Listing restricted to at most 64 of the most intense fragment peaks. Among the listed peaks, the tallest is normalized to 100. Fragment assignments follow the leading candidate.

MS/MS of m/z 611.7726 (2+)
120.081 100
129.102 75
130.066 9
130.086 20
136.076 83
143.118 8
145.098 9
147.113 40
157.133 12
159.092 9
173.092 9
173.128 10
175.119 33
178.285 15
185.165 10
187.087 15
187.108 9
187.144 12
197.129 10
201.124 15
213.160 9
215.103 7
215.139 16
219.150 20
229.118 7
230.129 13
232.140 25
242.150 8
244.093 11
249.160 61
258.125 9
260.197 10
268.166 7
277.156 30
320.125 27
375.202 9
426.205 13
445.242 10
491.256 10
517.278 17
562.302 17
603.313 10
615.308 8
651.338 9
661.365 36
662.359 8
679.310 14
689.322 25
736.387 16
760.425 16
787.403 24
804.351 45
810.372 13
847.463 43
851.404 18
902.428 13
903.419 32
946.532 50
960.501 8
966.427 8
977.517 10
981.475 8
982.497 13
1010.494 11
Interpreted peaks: {"120.081": "imm F", "175.119": "y1", "232.140": "y2", "244.093": "internal-ADG", "320.125": "b3", "517.278": "y5", "689.322": "y7", "804.351": "y8", "903.419": "y9"}
Best hit: DGFVDGN(deam)VADGR [0.98]
Elemental formula: C50H75N15O21
Calculated monoisotopic mass: 1221.5262 Da
Explained intensity: 25%
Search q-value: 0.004
Neutral mass: 1221.531 Da
Stretches of unproven order: D1-F3, G6-N7, V8-D10

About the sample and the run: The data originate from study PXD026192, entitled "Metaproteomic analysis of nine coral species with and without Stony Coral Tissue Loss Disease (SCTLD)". The digesting enzyme was trypsin. The data come from Orbitrap Fusion Lumos.